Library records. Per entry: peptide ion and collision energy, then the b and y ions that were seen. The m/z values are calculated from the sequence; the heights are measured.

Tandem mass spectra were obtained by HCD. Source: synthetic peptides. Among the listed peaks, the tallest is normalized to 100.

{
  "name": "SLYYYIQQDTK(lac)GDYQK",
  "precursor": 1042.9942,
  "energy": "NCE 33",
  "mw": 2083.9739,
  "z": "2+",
  "ions": [[147.113, 11, "y1"], [201.123, 53, "b2"], [275.171, 12, "y2"], [364.187, 100, "b3"], [438.235, 30, "y3"], [527.250, 28, "b4"], [553.262, 16, "y4"], [610.283, 60, "y5"], [690.313, 15, "b5"], [803.397, 3, "b6"], [810.399, 27, "y6"], [911.447, 41, "y7"], [1026.474, 37, "y8"], [1154.532, 29, "y9"], [1282.591, 33, "y10"], [1395.675, 42, "y11"], [1558.738, 24, "y12"], [1721.802, 6, "y13"]]
}

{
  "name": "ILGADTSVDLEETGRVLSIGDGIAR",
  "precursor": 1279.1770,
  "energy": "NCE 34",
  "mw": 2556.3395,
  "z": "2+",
  "ions": [[175.119, 31, "y1"], [227.175, 6, "b2"], [246.156, 5, "y2"], [416.262, 100, "y4"], [531.289, 4, "y5"], [588.310, 6, "y6"], [722.399, 6, "y14^2+"], [788.426, 7, "y8"], [843.463, 14, "y16^2+"], [901.510, 5, "y9"], [1000.579, 6, "y10"], [1044.550, 4, "y20^2+"], [1071.550, 4, "b21^2+"]]
}

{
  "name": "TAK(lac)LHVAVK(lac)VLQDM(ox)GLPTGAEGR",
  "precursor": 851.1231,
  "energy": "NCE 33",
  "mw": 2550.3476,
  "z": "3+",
  "ions": [[175.119, 15, "y1"], [232.140, 7, "y2"], [344.175, 9, "y7^2+"], [489.242, 9, "y5"], [546.824, 12, "b9^2+"], [590.289, 8, "y6"], [596.358, 7, "b10^2+"], [623.351, 7, "b5"], [687.342, 100, "y7"], [722.420, 14, "b6"], [793.457, 17, "b7"], [857.448, 11, "y9"], [892.525, 24, "b8"], [1092.641, 26, "b9"], [1191.710, 17, "b10"], [1247.568, 9, "y12"]]
}

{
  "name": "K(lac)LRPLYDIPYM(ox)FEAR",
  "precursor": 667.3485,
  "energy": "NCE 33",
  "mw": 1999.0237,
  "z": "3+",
  "ions": [[175.119, 10, "y1"], [246.156, 8, "y2"], [314.207, 2, "b2"], [375.199, 3, "y3"], [416.687, 2, "y6^2+"], [422.258, 3, "b6^2+"], [465.213, 21, "y7^2+"], [470.309, 5, "b3"], [479.771, 13, "b7^2+"], [522.267, 9, "y4"], [669.302, 13, "y5"], [680.445, 8, "b5"], [832.366, 15, "y6"], [843.509, 3, "b6"], [929.419, 31, "y7"], [958.536, 100, "b7"], [1071.620, 14, "b8"]]
}

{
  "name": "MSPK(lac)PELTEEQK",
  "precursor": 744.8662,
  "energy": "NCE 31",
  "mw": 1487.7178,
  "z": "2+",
  "ions": [[147.113, 5, "y1"], [219.080, 7, "b2"], [275.171, 4, "y2"], [316.133, 2, "b3"], [404.214, 3, "y3"], [487.245, 4, "y8^2+"], [516.249, 6, "b4"], [533.257, 2, "y4"], [543.263, 1, "b9^2+"], [587.304, 6, "y9^2+"], [634.304, 6, "y5"], [635.830, 50, "y10^2+"], [679.346, 5, "y11^2+"], [747.388, 4, "y6"], [876.431, 2, "y7"], [956.476, 3, "b8"], [973.484, 100, "y8"], [1085.518, 1, "b9"], [1173.600, 5, "y9"], [1214.561, 1, "b10"], [1270.652, 11, "y10"], [1357.685, 1, "y11"]]
}

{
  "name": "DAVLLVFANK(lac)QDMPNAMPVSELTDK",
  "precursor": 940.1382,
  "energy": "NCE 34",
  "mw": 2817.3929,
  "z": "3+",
  "ions": [[147.113, 7, "y1"], [187.071, 23, "b2"], [262.140, 5, "y2"], [286.140, 67, "b3"], [363.187, 11, "y3"], [399.224, 51, "b4"], [444.737, 5, "y8^2+"], [476.271, 10, "y4"], [512.308, 32, "b5"], [605.314, 6, "y5"], [611.376, 14, "b6"], [651.324, 4, "y12^2+"], [692.346, 29, "y6"], [791.415, 7, "y7"], [829.482, 3, "b8"], [888.467, 100, "y8"], [1019.508, 18, "y9"], [1090.545, 12, "y10"], [1143.641, 7, "b10"], [1204.588, 8, "y11"], [1301.641, 47, "y12"], [1432.681, 6, "y13"], [1547.708, 6, "y14"]]
}

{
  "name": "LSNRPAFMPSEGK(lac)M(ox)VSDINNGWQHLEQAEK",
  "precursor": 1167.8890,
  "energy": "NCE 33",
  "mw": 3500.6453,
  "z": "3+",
  "ions": [[147.113, 5, "y1"], [276.155, 5, "y2"], [347.193, 7, "y3"], [471.267, 6, "b4"], [475.251, 4, "y4"], [604.294, 7, "y5"], [613.302, 3, "y10^2+"], [717.378, 7, "y6"], [727.345, 3, "y12^2+"], [744.369, 3, "b13^2+"], [783.887, 3, "y13^2+"], [786.426, 5, "b7"], [854.437, 14, "y7"], [917.466, 28, "b8"], [982.495, 6, "y8"], [1101.551, 4, "b10"], [1136.537, 16, "y19^2+"], [1168.575, 100, "y9"], [1225.596, 6, "y10"], [1230.594, 8, "b11"], [1287.615, 4, "b12"], [1339.639, 4, "y11"], [1453.682, 7, "y12"], [1487.731, 5, "b13"], [1768.825, 4, "y15"]]
}

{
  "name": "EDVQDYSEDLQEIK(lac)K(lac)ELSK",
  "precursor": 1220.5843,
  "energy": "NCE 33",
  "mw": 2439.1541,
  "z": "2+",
  "ions": [[147.113, 20, "y1"], [234.145, 40, "y2"], [245.077, 83, "b2"], [344.145, 19, "b3"], [347.229, 44, "y3"], [472.204, 12, "b4"], [476.271, 43, "y4"], [587.231, 20, "b5"], [676.388, 100, "y5"], [750.294, 14, "b6"], [876.504, 98, "y6"], [989.588, 52, "y7"], [1118.630, 48, "y8"], [1246.689, 34, "y9"], [1359.773, 35, "y10"], [1474.800, 38, "y11"], [1603.843, 21, "y12"], [1690.875, 53, "y13"], [1853.938, 15, "y14"], [1968.965, 16, "y15"]]
}

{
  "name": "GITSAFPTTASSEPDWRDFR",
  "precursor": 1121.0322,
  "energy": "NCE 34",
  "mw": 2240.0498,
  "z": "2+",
  "ions": [[171.113, 3, "b2"], [175.119, 11, "y1"], [272.160, 3, "b3"], [430.230, 2, "b5"], [947.483, 3, "b10"], [1120.517, 100, "y8"], [1347.643, 7, "b14"]]
}